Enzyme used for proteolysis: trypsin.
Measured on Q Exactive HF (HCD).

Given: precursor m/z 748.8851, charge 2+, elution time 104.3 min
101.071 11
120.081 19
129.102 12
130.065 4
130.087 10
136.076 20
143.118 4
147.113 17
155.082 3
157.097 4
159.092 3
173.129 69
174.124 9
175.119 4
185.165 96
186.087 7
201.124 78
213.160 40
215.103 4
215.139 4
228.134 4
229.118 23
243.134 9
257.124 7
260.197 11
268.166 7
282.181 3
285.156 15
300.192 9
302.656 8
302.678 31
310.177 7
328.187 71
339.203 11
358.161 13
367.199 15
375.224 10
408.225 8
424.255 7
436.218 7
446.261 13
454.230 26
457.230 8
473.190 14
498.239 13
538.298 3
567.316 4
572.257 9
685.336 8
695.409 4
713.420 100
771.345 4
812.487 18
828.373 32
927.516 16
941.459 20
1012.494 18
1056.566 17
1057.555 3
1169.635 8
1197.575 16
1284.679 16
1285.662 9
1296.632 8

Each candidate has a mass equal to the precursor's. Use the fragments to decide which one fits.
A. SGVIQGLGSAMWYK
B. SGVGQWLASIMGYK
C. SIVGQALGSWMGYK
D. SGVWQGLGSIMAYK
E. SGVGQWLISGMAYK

Chosen: C (SIVGQALGSWMGYK). b and y ions matched in the spectrum: 3 for A, 4 for B, 12 for C, 2 for D and 2 for E.

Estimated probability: 0.99
Ions assigned:
* 101.071 = immonium Q
* 129.102 = y(1)-H2O
* 130.087 = y(1)-NH3
* 136.076 = immonium Y
* 147.113 = y(1)
* 159.092 = immonium W
* 173.129 = a(2)
* 201.124 = b(2)
* 257.124 = int GQA
* 282.181 = b(3)-H2O
* 285.156 = int VGQ
* 300.192 = b(3)
* 310.177 = y(2)
* 339.203 = b(4)-H2O
* 367.199 = y(3)
* 498.239 = y(4)
* 538.298 = b(6)-H2O
* 771.345 = y(6)
* 828.373 = y(7)
* 941.459 = y(8)
* 1012.494 = y(9)
* 1197.575 = y(11)
* 1296.632 = y(12)